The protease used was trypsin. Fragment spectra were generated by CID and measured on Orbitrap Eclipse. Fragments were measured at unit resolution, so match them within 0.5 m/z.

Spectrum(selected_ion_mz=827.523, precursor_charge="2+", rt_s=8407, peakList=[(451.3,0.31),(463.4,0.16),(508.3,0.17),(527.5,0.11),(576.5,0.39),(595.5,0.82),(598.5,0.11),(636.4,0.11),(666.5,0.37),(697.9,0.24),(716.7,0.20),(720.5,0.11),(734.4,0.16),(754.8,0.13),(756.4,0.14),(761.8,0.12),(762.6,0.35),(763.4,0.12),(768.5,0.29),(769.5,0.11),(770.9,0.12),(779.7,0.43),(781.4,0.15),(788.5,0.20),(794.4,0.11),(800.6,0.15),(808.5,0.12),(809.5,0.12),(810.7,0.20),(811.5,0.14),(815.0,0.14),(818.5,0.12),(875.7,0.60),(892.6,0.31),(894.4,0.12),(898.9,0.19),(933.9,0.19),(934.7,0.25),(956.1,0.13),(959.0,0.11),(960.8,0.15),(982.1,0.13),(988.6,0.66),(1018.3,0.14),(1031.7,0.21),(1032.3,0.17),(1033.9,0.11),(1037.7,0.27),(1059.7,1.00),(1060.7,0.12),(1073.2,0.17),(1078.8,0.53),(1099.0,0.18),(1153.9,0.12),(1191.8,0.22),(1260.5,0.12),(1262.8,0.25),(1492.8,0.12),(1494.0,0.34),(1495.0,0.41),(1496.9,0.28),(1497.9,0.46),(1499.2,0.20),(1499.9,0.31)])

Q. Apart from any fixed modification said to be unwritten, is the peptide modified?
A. Yes: a TMTpro tag on the N-terminus.

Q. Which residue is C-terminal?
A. Arginine, written R.

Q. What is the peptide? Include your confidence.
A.
1. [TMTpro]-SALWLLAPPLLR (confidence 99%)

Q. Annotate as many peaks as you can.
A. {"463.4": "b2", "576.5": "b3", "595.5": "y5", "666.5": "y6", "734.4": "a4", "762.6": "b4", "763.4": "b4 M+1", "779.7": "y7", "818.5": "parent-H2O++", "875.7": "b5", "892.6": "y8", "988.6": "b6", "1031.7": "a7", "1059.7": "b7", "1060.7": "b7 M+1", "1078.8": "y9", "1191.8": "y10", "1262.8": "y11"}

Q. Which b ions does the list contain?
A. b2, b3, b4, b5, b6 and b7.

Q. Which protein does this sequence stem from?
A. PSD-95 beta (Q6XVF6), residues 10 to 21.

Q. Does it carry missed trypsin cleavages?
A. It has none.

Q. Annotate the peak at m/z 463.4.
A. At m/z 463.4 the ion is b2, which denotes the first 2 residues (SA), charge 1+.